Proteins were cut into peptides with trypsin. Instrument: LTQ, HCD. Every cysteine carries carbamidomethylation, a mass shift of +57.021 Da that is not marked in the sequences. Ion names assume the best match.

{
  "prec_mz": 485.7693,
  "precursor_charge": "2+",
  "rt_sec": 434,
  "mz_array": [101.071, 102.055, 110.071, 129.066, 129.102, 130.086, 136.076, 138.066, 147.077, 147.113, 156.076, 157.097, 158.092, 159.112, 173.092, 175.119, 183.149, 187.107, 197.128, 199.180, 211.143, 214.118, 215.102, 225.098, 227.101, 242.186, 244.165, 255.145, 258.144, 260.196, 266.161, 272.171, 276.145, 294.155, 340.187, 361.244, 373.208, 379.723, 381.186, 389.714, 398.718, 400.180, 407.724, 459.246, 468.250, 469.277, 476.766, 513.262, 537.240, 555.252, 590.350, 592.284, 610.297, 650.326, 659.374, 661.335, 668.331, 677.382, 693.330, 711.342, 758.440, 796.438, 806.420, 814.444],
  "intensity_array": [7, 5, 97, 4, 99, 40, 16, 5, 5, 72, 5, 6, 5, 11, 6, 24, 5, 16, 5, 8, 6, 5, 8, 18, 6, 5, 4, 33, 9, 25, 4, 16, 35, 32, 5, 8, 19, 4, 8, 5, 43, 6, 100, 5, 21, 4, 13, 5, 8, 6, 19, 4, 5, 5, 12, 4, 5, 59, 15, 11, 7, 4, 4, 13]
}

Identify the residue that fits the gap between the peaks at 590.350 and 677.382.
Spacing 87.032 -> serine (S), residue mass 87.032.

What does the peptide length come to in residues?
The peptide is 10 residues long.

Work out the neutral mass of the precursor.
969.524 Da. Working: subtract the proton mass 1.00728 from the m/z, then multiply by 2.

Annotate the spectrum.
110.071 imm. H, 129.102 a2, 130.086 y1-NH3, 147.113 y1, 157.097 b2, 173.092 int. TA, 225.098 int. HS, 242.186 y2-H2O, 260.196 y2, 266.161 a3, 276.145 b3-H2O, 294.155 b3, 361.244 y3, 381.186 b4, 398.718 y8-H2O²⁺, 407.724 y8²⁺, 476.766 parent-H2O²⁺, 590.350 y6, 592.284 b7-H2O, 610.297 b7, 659.374 y7-H2O, 677.382 y7, 693.330 b8-H2O, 711.342 b8, 796.438 y8-H2O, 806.420 b9-H2O, 814.444 y8

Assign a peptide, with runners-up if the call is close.
GVHSGTATLK
ID confidence: 99%
Other possibilities: none in contention

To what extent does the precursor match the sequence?
The m/z calculates to 485.7694, so the error is -0.3 ppm.

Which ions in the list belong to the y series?
y1, y2, y3, y6, y7 and y8.